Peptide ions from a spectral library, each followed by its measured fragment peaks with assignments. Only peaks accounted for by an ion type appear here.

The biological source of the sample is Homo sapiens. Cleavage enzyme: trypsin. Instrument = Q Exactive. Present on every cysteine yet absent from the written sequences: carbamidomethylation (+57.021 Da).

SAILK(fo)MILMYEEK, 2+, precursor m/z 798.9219
#1 147.113 , 21 (y_1)
#2 272.160 , 53 (b_3)
#3 401.219 , 21 (int. LK(fo)M)
#4 568.259 , 49 (y_4)
#5 699.300 , 51 (y_5)
#6 812.389 , 28 (y_6)
#7 813.391 , 29 (y_6 iso1)
#8 925.471 , 69 (y_7)
#9 1056.508 , 100 (y_8)
#10 1212.596 , 88 (y_9)
#11 1325.679 , 72 (y_10)
Conf.: 90%